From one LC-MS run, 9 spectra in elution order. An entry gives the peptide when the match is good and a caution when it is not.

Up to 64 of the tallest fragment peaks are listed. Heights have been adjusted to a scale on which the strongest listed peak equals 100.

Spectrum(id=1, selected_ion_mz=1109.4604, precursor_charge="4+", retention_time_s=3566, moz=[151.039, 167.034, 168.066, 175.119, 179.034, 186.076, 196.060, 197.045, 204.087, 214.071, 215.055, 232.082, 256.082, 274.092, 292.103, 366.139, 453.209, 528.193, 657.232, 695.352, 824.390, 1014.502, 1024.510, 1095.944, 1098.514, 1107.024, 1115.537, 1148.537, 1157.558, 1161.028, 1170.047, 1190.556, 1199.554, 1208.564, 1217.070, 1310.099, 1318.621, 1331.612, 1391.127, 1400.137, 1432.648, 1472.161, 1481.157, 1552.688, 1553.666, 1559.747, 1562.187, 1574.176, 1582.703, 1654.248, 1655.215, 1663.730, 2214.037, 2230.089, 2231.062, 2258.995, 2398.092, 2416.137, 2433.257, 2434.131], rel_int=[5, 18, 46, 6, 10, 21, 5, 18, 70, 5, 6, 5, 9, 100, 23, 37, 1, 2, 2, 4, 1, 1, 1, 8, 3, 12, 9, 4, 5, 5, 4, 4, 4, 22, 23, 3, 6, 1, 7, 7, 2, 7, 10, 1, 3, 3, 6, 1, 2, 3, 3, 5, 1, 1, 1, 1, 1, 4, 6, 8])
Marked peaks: 274.092 (NeuAc-H2O oxonium), 204.087 (HexNAc oxonium), 168.066 (HexNAc-2H2O oxonium), 366.139 (HexHexNAc oxonium), 1217.070 (Y1 2+), 292.103 (NeuAc oxonium), 186.076 (HexNAc-H2O oxonium), 1115.537 (Y0 2+), 175.119 (y1), 1318.621 (Y2 2+), 695.352 (y5), 528.193 (Hex2HexNAc oxonium), 1432.648 (y11), 657.232 (HexHexNAcNeuAc oxonium), 1331.612 (y10), 1024.510 (y8), 824.390 (y6), 453.209 (y3), 2230.089 (Y0)
Proposed peptide: QLKENN(HexNAc4Hex5NeuAc2)ATC(cam)FSLENKYDR - 90%
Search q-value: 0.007; Protein's organism: Salmo salar; Neutral mass: 4433.812 Da

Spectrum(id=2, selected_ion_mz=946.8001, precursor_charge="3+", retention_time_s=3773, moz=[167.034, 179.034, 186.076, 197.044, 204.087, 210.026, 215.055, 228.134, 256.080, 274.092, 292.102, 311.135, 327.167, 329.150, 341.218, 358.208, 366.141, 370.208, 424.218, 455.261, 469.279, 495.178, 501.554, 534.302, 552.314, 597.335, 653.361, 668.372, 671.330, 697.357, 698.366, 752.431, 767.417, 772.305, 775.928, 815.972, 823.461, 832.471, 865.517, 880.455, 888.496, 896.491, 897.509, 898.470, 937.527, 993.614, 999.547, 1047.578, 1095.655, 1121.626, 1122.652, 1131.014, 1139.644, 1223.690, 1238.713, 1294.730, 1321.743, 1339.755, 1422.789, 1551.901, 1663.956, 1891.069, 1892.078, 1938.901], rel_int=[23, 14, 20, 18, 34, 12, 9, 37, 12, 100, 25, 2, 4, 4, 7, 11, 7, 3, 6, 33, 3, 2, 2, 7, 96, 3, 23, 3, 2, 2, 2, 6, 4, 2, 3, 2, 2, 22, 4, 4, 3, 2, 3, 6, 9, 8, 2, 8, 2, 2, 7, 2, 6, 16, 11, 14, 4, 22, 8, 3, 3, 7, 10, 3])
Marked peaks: 274.092 (NeuAc-H2O oxonium), 552.314 (y5), 228.134 (b2), 204.087 (HexNAc oxonium), 455.261 (y4), 292.102 (NeuAc oxonium), 653.361 (y6), 1339.755 (b12), 832.471 (y15 2+), 186.076 (HexNAc-H2O oxonium), 1223.690 (y11), 1294.730 (y12), 358.208 (y3), 1238.713 (b11), 1892.078 (Y0 isotope), 1047.578 (Y1 2+), 1422.789 (y13), 993.614 (y9), 366.141 (HexHexNAc oxonium), 1891.069 (Y0), 341.218 (b3), 1122.652 (y10), 752.431 (y7), 898.470 (b8), 1139.644 (b10), 880.455 (b8-H2O), 865.517 (y8), 1321.743 (b12-H2O), 767.417 (y14-NH3 2+), 775.928 (y14 2+), 597.335 (b5), 1663.956 (y15), 370.208 (int. QIQ), 668.372 (b6), 469.279 (b4), 896.491 (y16 2+), 823.461 (y15-H2O 2+), 1121.626 (b10-H2O), 815.972 (b15 2+)
Proposed peptide: VQIQQATEKLVTPPPNK, carrying O-linked sugar of composition HexNAc1Hex1NeuAc2 (+947.323 Da) at an undetermined site - 90%
Neutral mass: 2837.378 Da

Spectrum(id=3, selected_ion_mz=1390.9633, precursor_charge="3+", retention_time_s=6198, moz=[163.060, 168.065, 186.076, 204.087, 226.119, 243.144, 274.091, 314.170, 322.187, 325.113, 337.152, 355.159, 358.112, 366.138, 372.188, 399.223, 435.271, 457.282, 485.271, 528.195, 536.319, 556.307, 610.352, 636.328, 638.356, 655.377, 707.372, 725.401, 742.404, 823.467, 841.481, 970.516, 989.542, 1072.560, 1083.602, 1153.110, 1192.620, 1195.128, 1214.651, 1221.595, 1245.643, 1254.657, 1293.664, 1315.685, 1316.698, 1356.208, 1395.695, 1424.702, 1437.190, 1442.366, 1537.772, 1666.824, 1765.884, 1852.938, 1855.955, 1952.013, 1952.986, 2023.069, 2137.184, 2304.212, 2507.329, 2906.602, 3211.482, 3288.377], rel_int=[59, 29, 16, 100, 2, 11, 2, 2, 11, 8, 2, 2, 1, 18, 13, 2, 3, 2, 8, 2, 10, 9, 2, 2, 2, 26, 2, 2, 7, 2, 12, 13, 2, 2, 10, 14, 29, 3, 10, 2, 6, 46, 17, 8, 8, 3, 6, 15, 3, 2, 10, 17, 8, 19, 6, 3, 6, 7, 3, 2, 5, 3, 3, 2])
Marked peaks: 204.087 (HexNAc oxonium), 168.065 (HexNAc-2H2O oxonium), 655.377 (b6), 1852.938 (b17-NH3), 366.138 (HexHexNAc oxonium), 186.076 (HexNAc-H2O oxonium), 970.516 (b9), 372.188 (b3), 841.481 (b8), 322.187 (y2), 243.144 (b2), 1083.602 (b10), 1214.651 (b11), 536.319 (y4), 556.307 (b5), 485.271 (b4), 1316.698 (y11-H2O), 1315.685 (b12), 742.404 (b7), 2507.329 (Y1), 435.271 (y3), 989.542 (y8), 2304.212 (Y0), 314.170 (int. EIA), 823.467 (b8-H2O), 638.356 (b6-NH3), 528.195 (Hex2HexNAc oxonium), 226.119 (b2-NH3), 355.159 (b3-NH3)
Proposed peptide: NKEIAVSVEIMTPEN(HexNAc2Hex9)ITIFR with an M+2 precursor - 90%
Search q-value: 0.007; Neutral mass: 4169.868 Da (M+2 peak)

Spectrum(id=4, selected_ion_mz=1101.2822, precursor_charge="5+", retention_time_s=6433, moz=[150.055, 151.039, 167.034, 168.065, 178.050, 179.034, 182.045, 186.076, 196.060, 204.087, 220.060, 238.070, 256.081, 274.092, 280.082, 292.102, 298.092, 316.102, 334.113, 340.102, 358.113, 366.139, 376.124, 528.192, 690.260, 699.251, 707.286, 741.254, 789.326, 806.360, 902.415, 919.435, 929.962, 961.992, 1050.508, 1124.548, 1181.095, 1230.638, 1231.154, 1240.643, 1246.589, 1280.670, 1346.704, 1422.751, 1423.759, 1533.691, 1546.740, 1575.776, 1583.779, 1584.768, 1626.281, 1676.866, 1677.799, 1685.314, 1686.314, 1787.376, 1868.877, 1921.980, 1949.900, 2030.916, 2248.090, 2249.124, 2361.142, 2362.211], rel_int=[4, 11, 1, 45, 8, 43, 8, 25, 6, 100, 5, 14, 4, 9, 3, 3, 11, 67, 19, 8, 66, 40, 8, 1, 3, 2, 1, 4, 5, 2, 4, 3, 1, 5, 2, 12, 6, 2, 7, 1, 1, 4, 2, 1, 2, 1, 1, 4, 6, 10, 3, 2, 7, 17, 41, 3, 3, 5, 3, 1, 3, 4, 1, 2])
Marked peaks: no ion series assigned
Proposed peptide: none found
Neutral mass: 5501.375 Da

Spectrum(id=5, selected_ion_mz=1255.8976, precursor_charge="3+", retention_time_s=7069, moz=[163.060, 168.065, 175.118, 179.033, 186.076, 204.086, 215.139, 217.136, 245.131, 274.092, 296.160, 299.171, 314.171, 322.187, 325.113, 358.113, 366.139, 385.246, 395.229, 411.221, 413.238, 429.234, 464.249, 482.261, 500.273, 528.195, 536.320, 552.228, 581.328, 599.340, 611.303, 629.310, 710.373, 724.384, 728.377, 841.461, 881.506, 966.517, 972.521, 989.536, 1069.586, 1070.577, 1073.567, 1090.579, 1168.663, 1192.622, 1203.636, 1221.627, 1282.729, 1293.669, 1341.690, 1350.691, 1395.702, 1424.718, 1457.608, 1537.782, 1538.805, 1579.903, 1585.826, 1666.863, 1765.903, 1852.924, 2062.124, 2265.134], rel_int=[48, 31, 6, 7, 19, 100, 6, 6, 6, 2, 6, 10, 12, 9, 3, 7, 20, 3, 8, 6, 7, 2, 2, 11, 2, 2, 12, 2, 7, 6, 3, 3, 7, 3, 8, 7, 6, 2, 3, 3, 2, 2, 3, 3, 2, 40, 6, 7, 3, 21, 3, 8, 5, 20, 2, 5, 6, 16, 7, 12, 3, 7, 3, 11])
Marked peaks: 204.086 (HexNAc oxonium), 168.065 (HexNAc-2H2O oxonium), 366.139 (HexHexNAc oxonium), 186.076 (HexNAc-H2O oxonium), 536.320 (y4), 314.171 (b3), 482.261 (b5-H2O), 2265.134 (Y1), 322.187 (y2), 728.377 (b7), 395.229 (b4-H2O), 710.373 (b7-H2O), 1221.627 (y10), 413.238 (b4), 841.461 (b8), 581.328 (b6-H2O), 217.136 (int. IM-CO), 1203.636 (y10-H2O), 215.139 (a2), 599.340 (b6), 296.160 (b3-H2O), 175.118 (y1), 245.131 (int. IM), 1395.702 (b13-H2O), 989.536 (y8), 385.246 (a4), 1073.567 (b10), 972.521 (b9), 1090.579 (y9), 2062.124 (Y0), 429.234 (int. SVEI), 500.273 (b5), 528.195 (Hex2HexNAc oxonium)
Proposed peptide: EIAVSVEIMTPEN(HexNAc2Hex8)ITIFR with an M+1 precursor - 90%
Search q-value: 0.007; Neutral mass: 3764.671 Da (M+1 peak)

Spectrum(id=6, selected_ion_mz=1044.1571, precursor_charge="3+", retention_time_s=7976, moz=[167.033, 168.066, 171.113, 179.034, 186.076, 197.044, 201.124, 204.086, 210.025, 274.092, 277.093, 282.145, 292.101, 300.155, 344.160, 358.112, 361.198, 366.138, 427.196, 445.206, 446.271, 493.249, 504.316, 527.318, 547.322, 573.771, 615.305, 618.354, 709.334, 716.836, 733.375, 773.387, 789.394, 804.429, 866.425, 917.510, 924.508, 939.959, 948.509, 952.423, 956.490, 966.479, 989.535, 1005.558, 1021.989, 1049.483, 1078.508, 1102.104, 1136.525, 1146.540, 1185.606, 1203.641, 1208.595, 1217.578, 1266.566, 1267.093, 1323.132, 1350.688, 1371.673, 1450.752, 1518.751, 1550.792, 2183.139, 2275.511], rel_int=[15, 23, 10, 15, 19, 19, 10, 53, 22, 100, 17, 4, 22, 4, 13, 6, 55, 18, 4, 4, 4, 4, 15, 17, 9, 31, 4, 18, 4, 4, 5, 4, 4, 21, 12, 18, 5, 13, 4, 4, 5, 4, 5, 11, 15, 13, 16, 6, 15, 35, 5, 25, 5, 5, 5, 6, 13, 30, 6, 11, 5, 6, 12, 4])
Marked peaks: 274.092 (NeuAc-H2O oxonium), 204.086 (HexNAc oxonium), 1350.688 (y13), 1203.641 (y12), 168.066 (HexNAc-2H2O oxonium), 292.101 (NeuAc oxonium), 804.429 (y8), 186.076 (HexNAc-H2O oxonium), 917.510 (y9), 366.138 (HexHexNAc oxonium), 618.354 (y6), 2183.139 (Y0), 1450.752 (b14), 201.124 (b2), 547.322 (y5), 1550.792 (y15), 1185.606 (y12-H2O), 956.490 (y18 2+), 733.375 (y7), 615.305 (b6-H2O), 300.155 (int. LAD), 446.271 (y4)
Proposed peptide: SLAPYTTVFGTQLADATATVR with O-linked sugar of composition HexNAc1Hex1NeuAc2 (+947.323 Da) (unlocalised) - 90%
Neutral mass: 3129.449 Da

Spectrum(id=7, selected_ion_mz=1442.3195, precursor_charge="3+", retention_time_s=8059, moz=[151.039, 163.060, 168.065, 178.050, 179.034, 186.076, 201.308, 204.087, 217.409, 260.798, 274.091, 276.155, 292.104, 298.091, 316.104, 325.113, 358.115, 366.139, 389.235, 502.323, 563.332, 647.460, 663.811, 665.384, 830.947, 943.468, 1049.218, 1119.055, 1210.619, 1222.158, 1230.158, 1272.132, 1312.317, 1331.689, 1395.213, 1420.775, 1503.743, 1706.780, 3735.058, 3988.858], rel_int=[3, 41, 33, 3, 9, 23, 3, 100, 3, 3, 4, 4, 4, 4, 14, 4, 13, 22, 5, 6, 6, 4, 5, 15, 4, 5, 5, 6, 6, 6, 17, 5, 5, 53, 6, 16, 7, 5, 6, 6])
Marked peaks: 204.087 (HexNAc oxonium), 1331.689 (Y1 2+), 168.065 (HexNAc-2H2O oxonium), 186.076 (HexNAc-H2O oxonium), 366.139 (HexHexNAc oxonium), 1230.158 (Y0 2+), 1420.775 (y12), 665.384 (y5), 502.323 (y4), 563.332 (b5), 389.235 (y3), 276.155 (y2)
Proposed peptide: INVVHFNNTPISDMLVYLLEK plus an N-glycan near 1865 Da; its composition is open, taking the precursor as the M+1 isotope peak - 90%
Neutral mass: 4323.937 Da

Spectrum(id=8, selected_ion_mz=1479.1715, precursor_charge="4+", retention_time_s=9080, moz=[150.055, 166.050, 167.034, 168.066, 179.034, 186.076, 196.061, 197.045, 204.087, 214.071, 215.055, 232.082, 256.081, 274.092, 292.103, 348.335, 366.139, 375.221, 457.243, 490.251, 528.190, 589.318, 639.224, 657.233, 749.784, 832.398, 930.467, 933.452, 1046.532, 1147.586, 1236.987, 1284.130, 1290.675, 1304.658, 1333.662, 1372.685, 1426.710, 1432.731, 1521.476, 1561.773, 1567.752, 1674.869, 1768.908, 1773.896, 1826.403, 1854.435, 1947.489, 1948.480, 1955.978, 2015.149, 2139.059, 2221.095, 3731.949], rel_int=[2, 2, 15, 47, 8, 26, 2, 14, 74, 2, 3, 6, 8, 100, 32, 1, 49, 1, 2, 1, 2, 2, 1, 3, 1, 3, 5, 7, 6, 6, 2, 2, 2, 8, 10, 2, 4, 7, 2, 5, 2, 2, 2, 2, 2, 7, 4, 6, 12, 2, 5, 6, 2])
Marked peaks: 274.092 (NeuAc-H2O oxonium), 204.087 (HexNAc oxonium), 366.139 (HexHexNAc oxonium), 168.066 (HexNAc-2H2O oxonium), 292.103 (NeuAc oxonium), 186.076 (HexNAc-H2O oxonium), 1955.978 (Y1 2+), 1333.662 (y11), 933.452 (y8), 1854.435 (Y0 2+), 1432.731 (y12), 1147.586 (y10), 1046.532 (y9), 1561.773 (y13), 930.467 (b9), 657.233 (HexHexNAcNeuAc oxonium), 832.398 (y7), 1773.896 (y15), 1674.869 (y14), 528.190 (Hex2HexNAc oxonium), 589.318 (y5), 490.251 (y4), 375.221 (y3)
Proposed peptide: LGSAMNKLDN(HexNAc4Hex5NeuAc2)VTGYNDKLVLEVWTLTNEVDDLK with an M+1 precursor - 90%
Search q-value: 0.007; Protein's organism: Salmo salar; Neutral mass: 5912.657 Da (M+1 peak)

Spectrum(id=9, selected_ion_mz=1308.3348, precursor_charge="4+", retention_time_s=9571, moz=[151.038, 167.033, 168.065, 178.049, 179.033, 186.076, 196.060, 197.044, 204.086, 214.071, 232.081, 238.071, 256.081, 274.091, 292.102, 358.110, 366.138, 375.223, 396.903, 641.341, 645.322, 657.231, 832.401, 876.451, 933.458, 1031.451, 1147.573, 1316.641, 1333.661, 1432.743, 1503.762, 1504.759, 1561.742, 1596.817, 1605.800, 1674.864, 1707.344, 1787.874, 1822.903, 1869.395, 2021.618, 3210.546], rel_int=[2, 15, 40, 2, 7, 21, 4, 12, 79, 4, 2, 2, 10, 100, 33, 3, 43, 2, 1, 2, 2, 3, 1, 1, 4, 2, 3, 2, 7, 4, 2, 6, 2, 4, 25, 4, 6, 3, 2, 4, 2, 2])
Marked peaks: 204.086 (HexNAc oxonium), 366.138 (HexHexNAc oxonium), 168.065 (HexNAc-2H2O oxonium), 186.076 (HexNAc-H2O oxonium), 1333.661 (y11), 1674.864 (y14), 933.458 (y8), 1432.743 (y12), 1147.573 (y10), 1787.874 (Y3 2+), 1316.641 (b23 2+), 1503.762 (Y0 2+), 375.223 (y3), 832.401 (y7)
Proposed peptide: LDNVTGYNDKLVLEVWTLTNEVDDLK, glycosylated (about 2223 Da of glycan, composition uncertain), taking the precursor as the M+1 isotope peak - 90%
Neutral mass: 5229.310 Da

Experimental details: The material is from Salmo salar. Plasma diluted to 40 µg protein, in-solution trypsin digestion, ZipTip C18 cleanup; nanoLC on 50 cm Acclaim PepMap C18 coupled to Q Exactive, DDA top-10 HCD, label-free MS1 quantification with MaxQuant. The sample: material: blood plasma. The protease used was trypsin. Spectra from Q Exactive.